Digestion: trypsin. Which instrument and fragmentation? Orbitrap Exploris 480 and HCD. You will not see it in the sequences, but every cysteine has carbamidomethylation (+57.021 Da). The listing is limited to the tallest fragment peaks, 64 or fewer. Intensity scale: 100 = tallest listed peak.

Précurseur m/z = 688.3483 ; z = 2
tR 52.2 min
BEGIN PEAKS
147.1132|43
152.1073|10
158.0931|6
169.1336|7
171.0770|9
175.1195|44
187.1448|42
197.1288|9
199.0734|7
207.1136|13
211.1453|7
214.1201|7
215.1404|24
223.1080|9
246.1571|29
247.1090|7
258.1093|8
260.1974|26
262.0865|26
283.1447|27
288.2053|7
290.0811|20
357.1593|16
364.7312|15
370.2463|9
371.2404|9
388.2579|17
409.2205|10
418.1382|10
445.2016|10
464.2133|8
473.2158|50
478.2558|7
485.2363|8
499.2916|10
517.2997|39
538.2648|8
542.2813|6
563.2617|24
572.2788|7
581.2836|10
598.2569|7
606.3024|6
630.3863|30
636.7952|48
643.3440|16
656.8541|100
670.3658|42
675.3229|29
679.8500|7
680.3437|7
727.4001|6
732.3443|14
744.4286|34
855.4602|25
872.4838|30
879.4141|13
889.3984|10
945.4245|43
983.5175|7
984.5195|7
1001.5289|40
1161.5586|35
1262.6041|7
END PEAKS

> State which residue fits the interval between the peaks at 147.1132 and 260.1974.
The observed gap, 113.0842, agrees with the residue mass of leucine or isoleucine (L/I), 113.0841.

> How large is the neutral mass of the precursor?
From (m/z − 1.00728) × 2 we get 1374.682 Da.

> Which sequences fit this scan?
LTCEQNIEQLK
Confidence in the match: 0.99

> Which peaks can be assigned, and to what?
147.1132 (y(1)), 187.1448 (a(2)), 197.1288 (b(2)-18), 215.1404 (b(2)), 260.1974 (y(2)), 357.1593 (b(3)-18), 370.2463 (y(3)-18), 388.2579 (y(3)), 418.1382 (int(CEQ)), 485.2363 (int(EQNI)), 499.2916 (y(4)-18), 517.2997 (y(4)), 572.2788 (y(9)-18^2), 581.2836 (y(9)^2), 630.3863 (y(5)), 727.4001 (y(6)-17), 744.4286 (y(6)), 855.4602 (y(7)-17), 872.4838 (y(7)), 983.5175 (y(8)-18), 984.5195 (y(8)-18 M+1), 1001.5289 (y(8)), 1161.5586 (y(9)), 1262.6041 (y(10))

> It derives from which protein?
Uncharacterized protein (A0A8R2QW25), residues 425 to 435.